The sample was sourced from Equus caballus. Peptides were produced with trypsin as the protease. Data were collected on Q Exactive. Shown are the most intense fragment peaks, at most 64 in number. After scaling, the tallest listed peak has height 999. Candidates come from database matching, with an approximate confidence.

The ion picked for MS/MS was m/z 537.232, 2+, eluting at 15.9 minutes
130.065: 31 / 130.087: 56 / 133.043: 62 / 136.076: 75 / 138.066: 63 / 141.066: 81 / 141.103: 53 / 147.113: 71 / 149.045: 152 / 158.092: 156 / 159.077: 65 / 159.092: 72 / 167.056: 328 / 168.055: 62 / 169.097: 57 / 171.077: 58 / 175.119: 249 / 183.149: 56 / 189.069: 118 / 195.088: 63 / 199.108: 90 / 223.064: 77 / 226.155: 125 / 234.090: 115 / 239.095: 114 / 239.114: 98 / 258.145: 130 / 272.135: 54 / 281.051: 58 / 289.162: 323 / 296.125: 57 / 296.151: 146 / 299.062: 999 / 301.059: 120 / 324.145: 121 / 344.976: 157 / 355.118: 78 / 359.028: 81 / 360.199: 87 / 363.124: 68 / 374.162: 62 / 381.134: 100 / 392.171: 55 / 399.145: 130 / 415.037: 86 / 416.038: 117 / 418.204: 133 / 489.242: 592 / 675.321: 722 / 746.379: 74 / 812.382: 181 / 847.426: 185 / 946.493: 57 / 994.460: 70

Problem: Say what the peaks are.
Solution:
175.119,y1+
289.162,y3+
418.204,y4+
489.242,y5+
675.321,y6+
812.382,y7+
399.145,b3+
158.092,y1-NH3+
272.135,y3-NH3+
381.134,b3-H2O+
133.043,a1+
234.090,a2+
159.092,immonium W

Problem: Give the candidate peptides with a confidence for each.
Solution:
- C[Carbamidomethyl]THWAEGGR, 99%

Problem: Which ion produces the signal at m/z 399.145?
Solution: At m/z 399.145: b3+, corresponding to the first 3 residues (CTH), charge 1+.